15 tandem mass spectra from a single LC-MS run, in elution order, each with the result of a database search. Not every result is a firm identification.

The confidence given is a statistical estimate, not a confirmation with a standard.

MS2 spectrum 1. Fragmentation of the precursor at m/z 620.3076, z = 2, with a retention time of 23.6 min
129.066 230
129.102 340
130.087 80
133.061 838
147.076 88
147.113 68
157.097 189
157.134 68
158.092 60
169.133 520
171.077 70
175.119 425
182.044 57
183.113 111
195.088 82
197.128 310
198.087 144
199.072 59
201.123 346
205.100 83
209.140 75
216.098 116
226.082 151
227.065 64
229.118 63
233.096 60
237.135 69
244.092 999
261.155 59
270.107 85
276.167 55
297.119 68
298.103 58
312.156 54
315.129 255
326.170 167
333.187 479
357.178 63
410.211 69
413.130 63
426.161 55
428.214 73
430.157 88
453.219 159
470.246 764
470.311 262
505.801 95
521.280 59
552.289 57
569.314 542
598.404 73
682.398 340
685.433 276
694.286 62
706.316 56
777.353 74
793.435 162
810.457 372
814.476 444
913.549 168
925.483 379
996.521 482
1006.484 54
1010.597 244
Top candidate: N[+0.9840]QADQLVHGTR - 85% / NQ[+0.9840]ADQLVHGTR - 15%
These differ only in where the modification sits.
Formula: C50H82N18O19; Order not fixed by the main ion series: N1-Q2
Fragment annotation, assuming the first: 244.092 (b2), 470.246 (y4), 569.314 (y5), 996.521 (y9), 333.187 (y3), 175.119 (y1), 925.483 (y8), 810.457 (y7), 682.398 (y6), 315.129 (b3), 793.435 (y7-NH3), 453.219 (y4-NH3), 226.082 (b2-H2O), 216.098 (a2), 430.157 (b4), 195.088 (internal HG), 209.140 (internal VH-CO), 428.214 (internal ADQL), 237.135 (internal VH), 297.119 (b3-H2O), 227.065 (b2-NH3), 357.178 (internal DQL), 413.130 (b4-NH3), 158.092 (y1-NH3), 298.103 (b3-NH3), 552.289 (y5-NH3), 276.167 (y2)

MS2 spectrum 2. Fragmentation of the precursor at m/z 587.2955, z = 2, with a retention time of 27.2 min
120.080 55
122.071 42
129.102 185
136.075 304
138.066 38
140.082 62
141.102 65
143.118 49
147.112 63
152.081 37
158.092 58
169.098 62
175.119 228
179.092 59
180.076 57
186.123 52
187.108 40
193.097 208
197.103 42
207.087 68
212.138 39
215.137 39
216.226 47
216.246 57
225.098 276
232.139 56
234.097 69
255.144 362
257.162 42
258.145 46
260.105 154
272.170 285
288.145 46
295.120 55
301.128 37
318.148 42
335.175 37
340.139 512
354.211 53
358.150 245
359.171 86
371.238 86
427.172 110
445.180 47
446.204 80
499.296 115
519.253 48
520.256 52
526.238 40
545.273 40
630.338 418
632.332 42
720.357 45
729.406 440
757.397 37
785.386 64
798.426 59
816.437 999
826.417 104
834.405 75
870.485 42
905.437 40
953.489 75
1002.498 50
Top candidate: GYHSVMQVPR - 99%
Formula: C51H80N16O14S; Order not fixed by the main ion series: G1-Y2
Fragment annotation: 816.437 (y7), 340.139 (b3-H2O), 729.406 (y6), 630.338 (y5), 255.144 (y2-NH3), 136.075 (imm Y), 272.170 (y2), 225.098 (internal HS), 358.150 (b3), 175.119 (y1), 193.097 (a2), 260.105 (internal MQ), 499.296 (y4), 427.172 (b4-H2O), 359.171 (internal VMQ), 371.238 (y3), 446.204 (internal SVMQ), 953.489 (y8), 207.087 (internal HS-H2O), 169.098 (internal SV-H2O), 798.426 (y7-H2O), 158.092 (y1-NH3), 354.211 (y3-NH3), 445.180 (b4), 318.148 (internal SVM), 197.103 (internal HS-CO), 526.238 (b5-H2O), 187.108 (internal SV), 301.128 (internal YH)

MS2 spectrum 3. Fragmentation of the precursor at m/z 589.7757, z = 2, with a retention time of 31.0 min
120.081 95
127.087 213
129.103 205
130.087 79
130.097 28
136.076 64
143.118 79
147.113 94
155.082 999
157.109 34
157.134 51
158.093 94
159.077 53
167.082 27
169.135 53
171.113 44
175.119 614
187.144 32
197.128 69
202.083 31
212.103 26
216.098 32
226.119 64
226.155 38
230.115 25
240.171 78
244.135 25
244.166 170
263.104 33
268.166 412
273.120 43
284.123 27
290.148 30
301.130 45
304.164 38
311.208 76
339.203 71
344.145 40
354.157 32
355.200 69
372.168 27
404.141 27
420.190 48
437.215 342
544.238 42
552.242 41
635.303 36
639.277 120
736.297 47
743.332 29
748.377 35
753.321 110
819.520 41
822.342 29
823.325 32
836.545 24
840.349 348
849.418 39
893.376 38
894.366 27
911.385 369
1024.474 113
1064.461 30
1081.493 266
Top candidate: PGLASNSDFDR - 99%
Formula: C49H75N15O19; Order not fixed by the main ion series: none
Fragment annotation: 155.082 (b2), 175.119 (y1), 268.166 (b3), 911.385 (y8), 840.349 (y7), 437.215 (y3), 1081.493 (y10), 127.087 (a2), 639.277 (y5), 1024.474 (y9), 753.321 (y6), 120.081 (imm F), 158.093 (y1-NH3), 143.118 (internal GL-CO), 240.171 (a3), 311.208 (a4), 339.203 (b4), 159.077 (internal AS), 420.190 (y3-NH3), 736.297 (y6-NH3), 171.113 (internal GL), 273.120 (y2-NH3), 552.242 (y4), 893.376 (y8-H2O), 157.109 (y1-H2O), 263.104 (internal DF), 823.325 (y7-NH3), 202.083 (internal SN), 1064.461 (y10-NH3), 290.148 (y2), 822.342 (y7-H2O), 894.366 (y8-NH3), 404.141 (internal SNSD)

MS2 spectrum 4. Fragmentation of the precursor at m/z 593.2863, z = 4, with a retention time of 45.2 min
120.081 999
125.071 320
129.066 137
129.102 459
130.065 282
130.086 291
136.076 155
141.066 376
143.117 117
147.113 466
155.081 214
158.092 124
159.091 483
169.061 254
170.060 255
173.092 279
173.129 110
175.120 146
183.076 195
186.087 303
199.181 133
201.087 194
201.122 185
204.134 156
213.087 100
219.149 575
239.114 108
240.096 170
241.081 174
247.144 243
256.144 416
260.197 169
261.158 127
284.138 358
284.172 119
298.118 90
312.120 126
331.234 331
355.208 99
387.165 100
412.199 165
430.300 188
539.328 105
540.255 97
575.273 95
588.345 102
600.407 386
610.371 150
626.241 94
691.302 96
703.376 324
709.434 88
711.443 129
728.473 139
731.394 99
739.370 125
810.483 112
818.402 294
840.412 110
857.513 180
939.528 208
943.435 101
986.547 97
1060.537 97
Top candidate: ANPWQQFAETHNKN[+0.9840]DRVEGK - 85%
Formula: C102H152N32O34; Order not fixed by the main ion series: A1-N2, P3-A8, E9-H11, N12-K13, R16-E18
Fragment annotation: 120.081 (imm F), 159.091 (imm W), 147.113 (y1), 129.102 (y1-H2O), 703.376 (y6), 186.087 (b2), 818.402 (y7), 130.086 (y1-NH3), 169.061 (b2-NH3), 412.199 (internal PWQ), 204.134 (y2), 158.092 (a2), 588.345 (y5), 943.435 (b8), 387.165 (internal N[+0.9840]DR), 540.255 (internal PWQQ), 1060.537 (y9)

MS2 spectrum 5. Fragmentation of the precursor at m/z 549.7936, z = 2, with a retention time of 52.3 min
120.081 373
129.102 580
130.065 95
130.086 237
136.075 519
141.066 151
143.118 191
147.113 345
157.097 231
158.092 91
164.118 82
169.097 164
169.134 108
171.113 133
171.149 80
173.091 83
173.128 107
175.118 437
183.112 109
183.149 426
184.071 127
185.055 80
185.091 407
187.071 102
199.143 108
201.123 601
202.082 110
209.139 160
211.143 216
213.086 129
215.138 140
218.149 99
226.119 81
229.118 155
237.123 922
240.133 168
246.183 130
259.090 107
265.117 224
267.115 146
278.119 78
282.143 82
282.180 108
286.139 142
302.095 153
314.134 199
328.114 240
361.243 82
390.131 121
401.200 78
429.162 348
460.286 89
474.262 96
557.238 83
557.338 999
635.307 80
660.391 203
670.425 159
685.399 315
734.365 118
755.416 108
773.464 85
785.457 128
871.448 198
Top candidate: [+26.0157]-TGEDIPITAR - 85%
Order not fixed by the main ion series: T1-G2, I7-A9
Fragment annotation: 557.338 (y5), 175.118 (y1), 185.091 (b2), 429.162 (b4), 157.097 (a2), 314.134 (b3), 670.425 (y6), 302.095 (internal GED), 286.139 (a3), 785.457 (y7), 734.365 (b7-H2O), 158.092 (y1-NH3), 460.286 (y4)

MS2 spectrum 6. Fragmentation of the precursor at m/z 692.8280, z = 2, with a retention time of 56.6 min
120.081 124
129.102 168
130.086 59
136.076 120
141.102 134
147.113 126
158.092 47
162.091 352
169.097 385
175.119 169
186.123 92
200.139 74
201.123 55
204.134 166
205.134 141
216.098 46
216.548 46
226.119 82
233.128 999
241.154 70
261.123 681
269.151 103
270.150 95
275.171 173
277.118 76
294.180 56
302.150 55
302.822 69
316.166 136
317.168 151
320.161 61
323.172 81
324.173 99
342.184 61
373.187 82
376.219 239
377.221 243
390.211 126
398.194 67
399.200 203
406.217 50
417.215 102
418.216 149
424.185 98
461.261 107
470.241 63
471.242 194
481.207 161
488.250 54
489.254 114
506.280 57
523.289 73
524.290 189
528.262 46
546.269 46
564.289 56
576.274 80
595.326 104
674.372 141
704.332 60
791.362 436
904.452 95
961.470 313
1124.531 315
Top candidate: [+26.0157]-YAYGISQGESQR - 85%
Order not fixed by the main ion series: Y1-A2, G8-E9, S10-Q11
Fragment annotation: 233.128 (a2), 261.123 (b2), 791.362 (y7), 162.091 (a1), 1124.531 (y10), 961.470 (y9), 175.119 (y1), 481.207 (b4), 390.211 (y3), 136.076 (imm Y), 424.185 (b3), 904.452 (y8), 373.187 (y3-NH3), 576.274 (y5), 704.332 (y6), 201.123 (internal IS), 158.092 (y1-NH3), 216.098 (internal SQ)

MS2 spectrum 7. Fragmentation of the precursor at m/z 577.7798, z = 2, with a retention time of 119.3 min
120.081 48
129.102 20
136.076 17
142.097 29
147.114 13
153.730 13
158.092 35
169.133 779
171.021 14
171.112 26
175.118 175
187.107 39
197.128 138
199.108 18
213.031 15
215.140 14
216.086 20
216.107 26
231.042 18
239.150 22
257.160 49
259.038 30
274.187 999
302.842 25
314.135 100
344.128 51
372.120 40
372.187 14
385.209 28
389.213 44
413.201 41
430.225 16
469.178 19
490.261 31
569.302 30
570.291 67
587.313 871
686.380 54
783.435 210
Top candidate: C[+39.9949]DIPVPTDVR - 75%
Fragment annotation: 274.187 (y2), 587.313 (y5), 169.133 (internal PV-CO), 783.435 (y7), 175.118 (y1), 197.128 (internal PV), 314.135 (internal PTD), 570.291 (y5-NH3), 686.380 (y6), 344.128 (a3), 257.160 (y2-NH3), 389.213 (y3), 413.201 (internal VPTD), 372.120 (b3), 158.092 (y1-NH3), 490.261 (y4), 259.038 (b2), 569.302 (y5-H2O), 171.112 (internal PT-CO), 469.178 (b4), 199.108 (internal PT), 231.042 (a2), 372.187 (y3-NH3)

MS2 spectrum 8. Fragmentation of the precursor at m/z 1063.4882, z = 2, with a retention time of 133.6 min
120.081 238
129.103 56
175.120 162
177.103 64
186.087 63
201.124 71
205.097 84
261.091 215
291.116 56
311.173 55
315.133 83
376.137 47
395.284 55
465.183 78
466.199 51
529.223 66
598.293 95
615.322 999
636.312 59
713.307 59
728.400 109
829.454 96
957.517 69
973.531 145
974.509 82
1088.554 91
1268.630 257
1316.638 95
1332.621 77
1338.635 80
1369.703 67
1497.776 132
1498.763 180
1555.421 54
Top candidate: GFMEVETPM[+15.9949]MQTIPGGASAR - 75% / GFM[+15.9949]EVETPMMQTIPGGASAR - 5%
These differ only in where the modification sits.
Fragment annotation, assuming the first: 615.322 (y7), 120.081 (imm F), 261.091 (internal ME), 175.120 (y1), 728.400 (y8), 829.454 (y9), 598.293 (y7-NH3), 1088.554 (y11), 205.097 (b2), 465.183 (b4), 1332.621 (y13), 957.517 (y10), 177.103 (a2), 186.087 (internal GGA), 376.137 (internal PM[+15.9949]M)

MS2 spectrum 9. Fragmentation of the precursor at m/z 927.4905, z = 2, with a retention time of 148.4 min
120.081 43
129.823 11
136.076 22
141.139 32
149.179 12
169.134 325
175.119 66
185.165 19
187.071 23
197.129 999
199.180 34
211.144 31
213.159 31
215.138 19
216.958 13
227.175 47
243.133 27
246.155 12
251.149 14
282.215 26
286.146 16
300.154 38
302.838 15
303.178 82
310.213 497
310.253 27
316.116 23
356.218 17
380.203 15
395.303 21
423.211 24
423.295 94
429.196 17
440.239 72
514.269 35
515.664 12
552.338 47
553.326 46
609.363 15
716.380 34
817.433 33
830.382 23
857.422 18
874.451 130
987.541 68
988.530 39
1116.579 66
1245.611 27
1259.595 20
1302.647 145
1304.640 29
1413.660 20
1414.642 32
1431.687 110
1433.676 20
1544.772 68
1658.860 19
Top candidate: [+26.0157]-VAILEGEELGTYLHGAR - 90%
Order not fixed by the main ion series: V1-A2
Fragment annotation: 197.129 (b2), 310.213 (b3), 169.134 (a2), 1302.647 (y12), 874.451 (y8), 1431.687 (y13), 423.295 (b4), 303.178 (y3), 440.239 (y4), 987.541 (y9), 1544.772 (y14), 175.119 (y1), 1116.579 (y10), 227.175 (internal IL), 552.338 (b5), 553.326 (y5), 300.154 (internal LEG), 199.180 (internal IL-CO), 716.380 (y6), 817.433 (y7), 1414.642 (y13-NH3), 243.133 (internal LE), 1245.611 (y11), 282.215 (a3), 423.211 (y4-NH3), 187.071 (internal EG), 316.116 (internal EGE), 136.076 (imm Y), 395.303 (a4), 1413.660 (y13-H2O), 215.138 (internal LE-CO), 857.422 (y8-NH3), 429.196 (internal LEGE), 356.218 (internal ILE), 286.146 (y3-NH3), 609.363 (b6), 251.149 (internal LH), 246.155 (y2)

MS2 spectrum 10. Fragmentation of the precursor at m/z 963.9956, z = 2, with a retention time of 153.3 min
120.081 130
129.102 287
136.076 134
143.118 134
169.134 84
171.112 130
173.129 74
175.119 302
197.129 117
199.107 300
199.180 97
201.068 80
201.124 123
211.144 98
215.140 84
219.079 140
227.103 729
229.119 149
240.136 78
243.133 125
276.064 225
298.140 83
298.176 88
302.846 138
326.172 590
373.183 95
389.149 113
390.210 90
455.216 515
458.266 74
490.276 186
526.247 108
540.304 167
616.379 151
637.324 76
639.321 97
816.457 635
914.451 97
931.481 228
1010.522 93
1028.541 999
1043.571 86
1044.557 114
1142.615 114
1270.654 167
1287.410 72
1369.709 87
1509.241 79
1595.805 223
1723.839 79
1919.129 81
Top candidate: MSIPEVELPN[+0.9840]AELISQR - 99%
Formula: C83H139N21O29S; Order not fixed by the main ion series: M1-S2, P4-E5, E7-L8, A11-E12, S15-Q16
Fragment annotation: 1028.541 (y9), 816.457 (y7), 326.172 (internal PEV), 455.216 (internal PEVE), 175.119 (y1), 931.481 (y8), 1595.805 (y14), 1270.654 (y11), 616.379 (y5), 219.079 (b2), 526.247 (internal PN[+0.9840]AEL), 639.321 (b6-H2O), 914.451 (y8-NH3), 373.183 (y3-NH3), 1010.522 (y9-H2O), 390.210 (y3), 298.176 (internal SIP), 1369.709 (y12), 201.068 (b2-H2O)

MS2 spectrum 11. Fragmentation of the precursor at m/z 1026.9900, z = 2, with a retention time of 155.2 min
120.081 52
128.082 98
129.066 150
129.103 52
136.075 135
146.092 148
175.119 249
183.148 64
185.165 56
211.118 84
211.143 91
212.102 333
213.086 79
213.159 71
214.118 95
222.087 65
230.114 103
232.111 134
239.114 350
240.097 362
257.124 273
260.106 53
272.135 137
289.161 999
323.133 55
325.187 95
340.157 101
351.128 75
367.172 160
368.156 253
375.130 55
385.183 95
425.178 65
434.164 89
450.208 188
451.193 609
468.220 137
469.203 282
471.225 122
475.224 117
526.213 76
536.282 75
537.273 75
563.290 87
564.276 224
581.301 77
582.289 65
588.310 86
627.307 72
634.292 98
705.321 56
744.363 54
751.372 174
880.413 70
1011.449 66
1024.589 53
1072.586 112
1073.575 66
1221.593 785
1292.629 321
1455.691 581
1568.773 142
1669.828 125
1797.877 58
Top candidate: unknown

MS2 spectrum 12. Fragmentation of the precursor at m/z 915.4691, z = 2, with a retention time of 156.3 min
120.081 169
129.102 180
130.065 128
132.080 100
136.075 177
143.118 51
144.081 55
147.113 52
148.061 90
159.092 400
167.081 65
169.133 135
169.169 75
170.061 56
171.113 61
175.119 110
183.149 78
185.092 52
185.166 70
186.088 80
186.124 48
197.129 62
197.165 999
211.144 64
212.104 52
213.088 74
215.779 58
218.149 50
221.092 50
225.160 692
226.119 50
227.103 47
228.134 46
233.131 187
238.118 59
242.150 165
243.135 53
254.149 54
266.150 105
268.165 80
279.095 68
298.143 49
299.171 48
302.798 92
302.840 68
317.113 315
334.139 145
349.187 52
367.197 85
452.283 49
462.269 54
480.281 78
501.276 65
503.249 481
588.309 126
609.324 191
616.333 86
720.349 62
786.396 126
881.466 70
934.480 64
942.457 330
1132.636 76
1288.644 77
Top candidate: [+26.0157]-VVYDISGKPPATIEWE - 40%
Fragment annotation: 197.165 (a2), 225.160 (b2), 503.249 (b4), 159.092 (imm W), 942.457 (y8), 609.324 (internal PPATIE), 136.075 (imm Y), 334.139 (y2), 266.150 (internal PPA), 148.061 (y1), 616.333 (b5), 367.197 (internal PPAT), 480.281 (internal PPATI), 279.095 (internal YD), 243.135 (internal IE), 186.124 (internal GK)

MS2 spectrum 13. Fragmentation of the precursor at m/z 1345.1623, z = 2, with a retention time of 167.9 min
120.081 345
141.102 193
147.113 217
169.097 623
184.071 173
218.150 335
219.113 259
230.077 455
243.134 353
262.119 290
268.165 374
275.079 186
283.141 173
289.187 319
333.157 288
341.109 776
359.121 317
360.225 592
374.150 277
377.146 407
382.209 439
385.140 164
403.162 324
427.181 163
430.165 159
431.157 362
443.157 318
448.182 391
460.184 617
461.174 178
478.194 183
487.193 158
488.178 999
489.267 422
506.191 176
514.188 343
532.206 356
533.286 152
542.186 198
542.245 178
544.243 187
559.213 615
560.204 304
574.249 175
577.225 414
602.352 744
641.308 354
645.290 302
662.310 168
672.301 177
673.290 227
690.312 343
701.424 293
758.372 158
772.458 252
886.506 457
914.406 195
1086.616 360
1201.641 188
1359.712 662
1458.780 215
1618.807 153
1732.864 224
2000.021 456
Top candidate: EN[+0.9840]NFALPAVNC[+57.0215]VGTDSINAVLEAAAK - 55% / ENN[+0.9840]FALPAVNC[+57.0215]VGTDSINAVLEAAAK - 45%
These differ only in where the modification sits.
Fragment annotation, assuming the first: 488.178 (b4-H2O), 341.109 (b3-H2O), 602.352 (y6), 1359.712 (y14), 169.097 (internal PA), 559.213 (b5-H2O), 360.225 (y4), 886.506 (y9), 2000.021 (y20), 230.077 (internal N[+0.9840]N), 382.209 (internal PAVN), 489.267 (y5), 577.225 (b5), 377.146 (internal N[+0.9840]NF), 448.182 (internal N[+0.9840]NFA), 268.165 (internal PAV), 1086.616 (y11), 641.308 (internal PAVNC[+57.0215]V), 243.134 (internal LE), 120.081 (imm F), 690.312 (b6), 218.150 (y2), 289.187 (y3), 359.121 (b3), 560.204 (b5-NH3), 701.424 (y7), 262.119 (internal NF), 333.157 (internal NFA), 374.150 (internal VNC[+57.0215]), 219.113 (internal FA), 772.458 (y8), 673.290 (b6-NH3), 1732.864 (y17), 147.113 (y1), 1458.780 (y15), 141.102 (internal PA-CO), 1201.641 (y12), 275.079 (internal NC[+57.0215]), 478.194 (a4), 672.301 (b6-H2O), 506.191 (b4), 662.310 (a6), 1618.807 (y16)

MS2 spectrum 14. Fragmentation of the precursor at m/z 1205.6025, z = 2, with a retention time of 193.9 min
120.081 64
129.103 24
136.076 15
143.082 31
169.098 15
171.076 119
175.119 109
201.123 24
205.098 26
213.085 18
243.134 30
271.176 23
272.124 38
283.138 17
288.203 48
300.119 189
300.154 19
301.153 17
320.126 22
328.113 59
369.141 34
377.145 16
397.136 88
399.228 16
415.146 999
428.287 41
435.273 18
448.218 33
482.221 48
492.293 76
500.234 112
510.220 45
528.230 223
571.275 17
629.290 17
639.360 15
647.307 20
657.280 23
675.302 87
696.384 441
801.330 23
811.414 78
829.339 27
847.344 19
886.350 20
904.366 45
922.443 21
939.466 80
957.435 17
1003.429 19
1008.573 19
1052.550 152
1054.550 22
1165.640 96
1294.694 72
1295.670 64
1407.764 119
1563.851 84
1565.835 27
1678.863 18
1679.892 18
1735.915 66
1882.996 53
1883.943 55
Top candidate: [+26.0157]-SGEDIFGDGVLEILQDGFGFLR - 85%
Order not fixed by the main ion series: S1-G2
Fragment annotation: 415.146 (b4), 696.384 (y6), 528.230 (b5), 300.119 (b3), 1052.550 (y9), 1407.764 (y12), 171.076 (b2), 500.234 (a5), 175.119 (y1), 1165.640 (y10), 397.136 (b4-H2O), 675.302 (b6), 1563.851 (y14), 939.466 (y8), 811.414 (y7), 492.293 (y4), 1294.694 (y11), 1735.915 (y16), 120.081 (imm F), 1882.996 (y17), 288.203 (y2), 510.220 (b5-H2O), 904.366 (b9), 272.124 (a3), 143.082 (a2), 243.134 (internal LE), 829.339 (b8-H2O), 205.098 (internal FG), 271.176 (y2-NH3), 657.280 (b6-H2O), 320.126 (internal FGD), 922.443 (y8-NH3), 886.350 (b9-H2O), 647.307 (a6), 847.344 (b8), 1003.429 (b10), 1678.863 (y15), 435.273 (y3), 377.145 (internal FGDG), 639.360 (y5)

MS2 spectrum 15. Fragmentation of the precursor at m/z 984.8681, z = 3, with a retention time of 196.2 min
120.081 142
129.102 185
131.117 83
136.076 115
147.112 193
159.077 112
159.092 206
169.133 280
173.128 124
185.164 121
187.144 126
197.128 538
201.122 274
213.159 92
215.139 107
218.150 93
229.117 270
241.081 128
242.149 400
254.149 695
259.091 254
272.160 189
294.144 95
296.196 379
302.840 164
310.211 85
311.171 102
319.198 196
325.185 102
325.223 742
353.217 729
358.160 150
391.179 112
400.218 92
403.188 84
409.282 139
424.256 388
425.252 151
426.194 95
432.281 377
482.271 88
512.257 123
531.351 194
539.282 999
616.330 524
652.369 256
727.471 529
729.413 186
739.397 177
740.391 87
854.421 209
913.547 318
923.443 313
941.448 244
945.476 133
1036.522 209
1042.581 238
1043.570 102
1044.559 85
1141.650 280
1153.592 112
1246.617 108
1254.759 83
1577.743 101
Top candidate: [+26.0157]-LGGVADLSDSLVEEVTSLVEWPVVLTAK - 90%
Order not fixed by the main ion series: L1-G2, L11-V12, E13-S17, P22-V23
Fragment annotation: 539.282 (b6), 325.223 (a4), 353.217 (b4), 254.149 (b3), 197.128 (b2), 727.471 (y7), 424.256 (b5), 296.196 (internal PVV), 432.281 (y4), 913.547 (y8), 923.443 (b10-H2O), 1141.650 (y10), 169.133 (a2), 201.122 (y2-NH3), 229.117 (internal DL), 652.369 (b7), 259.091 (internal EE), 941.448 (b10), 1042.581 (y9), 854.421 (b9), 1036.522 (b11-H2O), 159.092 (imm W), 319.198 (y3), 531.351 (y5), 147.112 (y1), 129.102 (y1-H2O), 739.397 (b8), 358.160 (internal VEE), 409.282 (internal PVVL), 241.081 (internal EE-H2O), 187.144 (internal LT-CO), 185.164 (internal LV-CO), 1153.592 (b12), 215.139 (internal LT), 218.150 (y2), 213.159 (internal LV), 482.271 (internal WPVV), 1254.759 (y11)

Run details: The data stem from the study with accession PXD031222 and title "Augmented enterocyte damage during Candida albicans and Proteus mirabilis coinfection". Species listed for the study: Candida albicans and Proteus mirabilis HI4320. Conditions of this sample: strain: HI4320; medium: KBM cell culture medium; treatment: none (unconditioned medium); time: 5 h. Digest: trypsin. Instrument = Q Exactive HF.